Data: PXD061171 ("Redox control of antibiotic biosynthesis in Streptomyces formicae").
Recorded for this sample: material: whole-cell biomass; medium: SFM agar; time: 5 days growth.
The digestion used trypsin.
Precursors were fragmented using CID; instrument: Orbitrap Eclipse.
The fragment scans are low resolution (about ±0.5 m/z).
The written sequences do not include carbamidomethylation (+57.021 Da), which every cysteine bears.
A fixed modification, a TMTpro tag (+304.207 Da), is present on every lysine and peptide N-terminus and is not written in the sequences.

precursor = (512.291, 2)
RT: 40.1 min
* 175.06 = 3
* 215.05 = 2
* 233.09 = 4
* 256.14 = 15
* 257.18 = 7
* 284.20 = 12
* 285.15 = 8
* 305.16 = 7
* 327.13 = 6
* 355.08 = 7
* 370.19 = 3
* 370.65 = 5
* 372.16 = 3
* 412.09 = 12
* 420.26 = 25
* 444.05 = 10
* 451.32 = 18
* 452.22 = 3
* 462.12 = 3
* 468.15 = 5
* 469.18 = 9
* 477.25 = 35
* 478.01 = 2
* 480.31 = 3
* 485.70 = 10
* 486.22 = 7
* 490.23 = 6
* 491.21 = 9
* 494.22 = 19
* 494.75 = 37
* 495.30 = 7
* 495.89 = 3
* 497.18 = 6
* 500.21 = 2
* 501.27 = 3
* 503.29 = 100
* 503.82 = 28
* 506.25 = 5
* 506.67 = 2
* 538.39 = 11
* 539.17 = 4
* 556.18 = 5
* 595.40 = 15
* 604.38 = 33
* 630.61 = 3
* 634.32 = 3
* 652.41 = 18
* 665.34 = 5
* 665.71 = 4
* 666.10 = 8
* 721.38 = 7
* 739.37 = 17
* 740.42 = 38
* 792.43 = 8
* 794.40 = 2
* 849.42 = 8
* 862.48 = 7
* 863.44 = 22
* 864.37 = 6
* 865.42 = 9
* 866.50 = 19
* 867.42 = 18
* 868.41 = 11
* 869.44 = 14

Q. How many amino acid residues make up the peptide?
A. It contains 7 residues.

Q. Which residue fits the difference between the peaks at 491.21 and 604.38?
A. The spacing of 113.17 matches leucine or isoleucine (L/I), whose residue mass is 113.08.

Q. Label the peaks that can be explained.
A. {"y1": 175.06, "y5": 491.21, "y6": 604.38, "b1": 420.26, "b3": 634.32, "b4": 721.38, "b5": 792.43, "b6": 849.42, "y2-17": 215.05, "y4-18": 372.16, "p-18^2": 503.29}

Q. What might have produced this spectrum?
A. DLTSAGR (confident, 98%)